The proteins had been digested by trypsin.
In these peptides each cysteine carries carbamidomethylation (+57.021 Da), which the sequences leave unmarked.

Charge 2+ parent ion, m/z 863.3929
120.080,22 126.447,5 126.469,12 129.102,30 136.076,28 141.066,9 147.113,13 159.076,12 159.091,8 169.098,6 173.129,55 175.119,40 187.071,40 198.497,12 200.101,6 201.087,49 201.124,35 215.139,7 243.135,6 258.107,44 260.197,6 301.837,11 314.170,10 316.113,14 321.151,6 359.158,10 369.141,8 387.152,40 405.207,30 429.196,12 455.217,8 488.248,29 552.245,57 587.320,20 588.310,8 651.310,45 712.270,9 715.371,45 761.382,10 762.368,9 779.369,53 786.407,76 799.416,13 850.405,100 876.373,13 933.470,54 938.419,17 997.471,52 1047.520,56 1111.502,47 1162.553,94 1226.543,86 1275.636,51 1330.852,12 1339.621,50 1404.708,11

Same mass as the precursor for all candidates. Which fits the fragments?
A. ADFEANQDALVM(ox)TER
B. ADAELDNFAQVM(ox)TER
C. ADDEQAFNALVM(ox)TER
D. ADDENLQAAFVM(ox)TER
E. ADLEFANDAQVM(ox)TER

B
Match counts for b and y ions: 5 for A, 14 for B, 5 for C, 5 for D and 9 for E.

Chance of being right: 99%
Ion assignments:
  120.080 F immonium
  159.076 a2
  175.119 y1
  187.071 b2
  200.101 AQ internal
  201.087 AE internal
  215.139 EL-CO internal
  243.135 EL internal
  258.107 b3
  314.170 AEL internal
  316.113 DAE internal
  359.158 a4
  369.141 b4-H2O
  387.152 b4
  405.207 y3
  429.196 DAEL internal
  488.248 y4-CH4SO
  552.245 y4
  651.310 y5
  712.270 b7-NH3
  715.371 y6-CH4SO
  779.369 y6
  786.407 y7-CH4SO
  850.405 y7
  876.373 b8
  933.470 y8-CH4SO
  997.471 y8
  1047.520 y9-CH4SO
  1111.502 y9
  1226.543 y10
  1275.636 y11-CH4SO
  1339.621 y11